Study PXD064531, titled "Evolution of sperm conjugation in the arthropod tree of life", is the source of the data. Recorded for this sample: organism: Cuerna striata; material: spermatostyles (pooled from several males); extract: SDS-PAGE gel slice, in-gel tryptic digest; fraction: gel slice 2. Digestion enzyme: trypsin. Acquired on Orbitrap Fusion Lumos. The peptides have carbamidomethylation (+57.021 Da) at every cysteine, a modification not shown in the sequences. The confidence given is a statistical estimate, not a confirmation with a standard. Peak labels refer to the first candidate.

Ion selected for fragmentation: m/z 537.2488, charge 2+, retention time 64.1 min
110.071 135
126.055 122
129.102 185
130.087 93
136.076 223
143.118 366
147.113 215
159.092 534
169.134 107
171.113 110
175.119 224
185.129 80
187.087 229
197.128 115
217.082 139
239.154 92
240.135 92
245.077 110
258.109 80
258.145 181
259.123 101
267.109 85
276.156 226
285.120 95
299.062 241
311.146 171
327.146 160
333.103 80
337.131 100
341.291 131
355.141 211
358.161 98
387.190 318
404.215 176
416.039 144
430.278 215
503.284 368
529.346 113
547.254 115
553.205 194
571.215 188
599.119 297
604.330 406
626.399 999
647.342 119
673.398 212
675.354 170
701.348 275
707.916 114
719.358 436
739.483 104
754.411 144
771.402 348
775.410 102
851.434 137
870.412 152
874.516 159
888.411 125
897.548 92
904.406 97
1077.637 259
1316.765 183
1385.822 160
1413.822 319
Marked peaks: y1-H2O 129.102; y1-NH3 130.087; y1 147.113; immonium W 159.092; y2-H2O 258.145; y2 276.156; a3 327.146; b3-H2O 337.131; b3 355.141; y3-NH3 387.190; y3 404.215; y4 503.284; b5-H2O 553.205; b5 571.215; y5 604.330; y6-H2O 701.348; y6 719.358; y7-NH3 888.411
Match: [-17.0265]-QGWDTVQEK (0.99)
Molecular formula: C47H68N12O17 | Share of listed intensity explained: 35% | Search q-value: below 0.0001 | Source protein: Tetraspanin (g.35923, A0A1B6FNG8) | Location: 165-173 | Order not fixed by the main ion series: Q1-W3